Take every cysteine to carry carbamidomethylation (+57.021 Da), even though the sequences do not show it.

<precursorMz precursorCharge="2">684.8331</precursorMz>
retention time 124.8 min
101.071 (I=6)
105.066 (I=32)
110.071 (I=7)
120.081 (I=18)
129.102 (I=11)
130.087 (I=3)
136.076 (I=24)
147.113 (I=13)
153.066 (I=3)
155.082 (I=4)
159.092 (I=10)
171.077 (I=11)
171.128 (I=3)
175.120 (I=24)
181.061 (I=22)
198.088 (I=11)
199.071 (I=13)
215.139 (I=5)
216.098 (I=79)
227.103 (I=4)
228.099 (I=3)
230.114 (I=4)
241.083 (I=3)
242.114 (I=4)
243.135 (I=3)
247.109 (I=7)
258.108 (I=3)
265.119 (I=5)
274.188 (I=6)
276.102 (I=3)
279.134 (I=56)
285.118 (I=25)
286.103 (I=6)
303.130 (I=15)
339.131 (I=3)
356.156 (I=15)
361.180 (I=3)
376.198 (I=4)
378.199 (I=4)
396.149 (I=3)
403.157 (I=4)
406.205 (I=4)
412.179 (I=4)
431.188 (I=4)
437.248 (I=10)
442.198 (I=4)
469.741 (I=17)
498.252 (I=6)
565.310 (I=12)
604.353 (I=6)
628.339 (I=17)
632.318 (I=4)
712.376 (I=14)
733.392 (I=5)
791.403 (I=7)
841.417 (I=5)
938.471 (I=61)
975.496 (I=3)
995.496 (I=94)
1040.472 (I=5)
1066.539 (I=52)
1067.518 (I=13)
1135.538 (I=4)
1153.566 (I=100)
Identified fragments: y1 at 175.12, y2 at 274.19, y3 at 437.25, y4 at 565.31, y5 at 712.38, y6 at 841.42, y7 at 938.47, y7(2+) at 469.74, y8 at 995.50, y8(2+) at 498.25, y9 at 1066.54, y10 at 1153.57, b2 at 216.10, b3 at 303.13, b5 at 431.19, b2-H2O at 198.09, b2-NH3 at 199.07, b3-H2O at 285.12, b3-NH3 at 286.10, b4-H2O at 356.16, internal GP at 155.08, internal PE at 227.10, Imm-Q at 101.07, Imm-F at 120.08, Imm-Y at 136.08
Top candidate: SQSAGPEFQYVR (confident)
Mods: none
Formula: C60H89N17O20
Theoretical neutral mass: 1367.6470 Da
Error: +3.4 ppm
Protein match: Collagen alpha-3(VI) chain (COL6A3, P12111)
Protein positions: 1241-1252
Order not shown by the fragments: S1-Q2

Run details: Sampled organism(s): Homo sapiens. Sample details: fraction: 10. The fragmentation method was HCD.